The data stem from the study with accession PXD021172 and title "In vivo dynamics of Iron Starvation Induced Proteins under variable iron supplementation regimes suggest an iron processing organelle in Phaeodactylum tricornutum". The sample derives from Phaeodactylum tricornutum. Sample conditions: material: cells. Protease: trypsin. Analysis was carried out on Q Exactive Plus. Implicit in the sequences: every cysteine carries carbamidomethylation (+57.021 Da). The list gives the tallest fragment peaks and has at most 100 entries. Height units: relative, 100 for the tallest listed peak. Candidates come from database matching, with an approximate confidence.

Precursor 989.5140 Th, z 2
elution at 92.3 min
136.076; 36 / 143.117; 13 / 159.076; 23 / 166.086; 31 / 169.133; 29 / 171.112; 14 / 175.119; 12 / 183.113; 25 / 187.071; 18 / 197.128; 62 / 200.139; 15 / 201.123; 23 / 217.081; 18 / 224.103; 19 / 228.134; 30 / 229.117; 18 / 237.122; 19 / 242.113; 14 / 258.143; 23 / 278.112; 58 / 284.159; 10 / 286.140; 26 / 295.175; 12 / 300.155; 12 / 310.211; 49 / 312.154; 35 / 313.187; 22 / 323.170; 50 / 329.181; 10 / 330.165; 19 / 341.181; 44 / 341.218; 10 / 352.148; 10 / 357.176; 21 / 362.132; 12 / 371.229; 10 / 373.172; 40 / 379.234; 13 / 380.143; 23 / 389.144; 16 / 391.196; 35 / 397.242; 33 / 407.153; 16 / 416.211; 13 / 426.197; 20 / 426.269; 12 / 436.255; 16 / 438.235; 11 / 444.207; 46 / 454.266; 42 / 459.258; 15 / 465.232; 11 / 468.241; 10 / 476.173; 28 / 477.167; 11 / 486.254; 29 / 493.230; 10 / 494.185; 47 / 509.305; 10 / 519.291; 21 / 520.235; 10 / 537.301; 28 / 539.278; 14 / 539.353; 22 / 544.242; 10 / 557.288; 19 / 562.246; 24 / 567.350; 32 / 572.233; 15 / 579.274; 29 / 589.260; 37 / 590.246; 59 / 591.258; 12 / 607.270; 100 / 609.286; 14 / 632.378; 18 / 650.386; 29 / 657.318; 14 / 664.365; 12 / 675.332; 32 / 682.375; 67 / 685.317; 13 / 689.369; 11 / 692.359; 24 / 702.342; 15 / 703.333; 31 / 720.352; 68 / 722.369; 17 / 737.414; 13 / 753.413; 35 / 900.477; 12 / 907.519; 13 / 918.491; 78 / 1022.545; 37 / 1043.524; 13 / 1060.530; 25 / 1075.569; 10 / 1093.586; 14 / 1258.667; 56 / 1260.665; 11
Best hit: ISEYNIPGSVPVLSGLDAF - firm
Calculated monoisotopic mass: 1977.0095 Da; Precursor mass error: +2.0 ppm; Share of listed intensity explained: 55%; Bond coverage: 12 of 18; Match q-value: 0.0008; Taxon: Phaeodactylum tricornutum; Specificity: one end was not made by the enzyme; Order not shown by the fragments: I1-S2, P7-V10, P11-V12, S14-G15
Peak identities: y1 (166.086), y2 (237.122), y3 (352.148), y4 (465.232), y6 (609.286), y7 (722.369), y9 (918.491), y13 (1258.667), b2 (201.123), b3 (330.165), b4 (493.230), b5 (607.270), b6 (720.352), b10 (1060.530), y9-H2O (900.477), b2-H2O (183.113), b3-H2O (312.154), b5-H2O (589.260), b5-NH3 (590.246), b6-H2O (702.342), b6-NH3 (703.333), a5 (579.274), a6 (692.359), internal PGS-H2O (224.103), internal PGS (242.113), internal LSG (258.143), internal SVP (284.159), internal GLD (286.140), internal LDA (300.155), internal PVL (310.211), internal PGSV (341.181), internal GLDA (357.176), internal SEY-H2O (362.132), internal LSGL (371.229), internal SGLD (373.172), internal SEY (380.143), internal EYN-H2O (389.144), internal YNI (391.196), internal PVLS (397.242), internal EYN (407.153), internal PGSVP (438.235), internal PVLSG (454.266), internal SEYN (494.185), internal EYNI (520.235), internal PGSVPV (537.301), internal PVLSGL (567.350), immonium Y (136.076)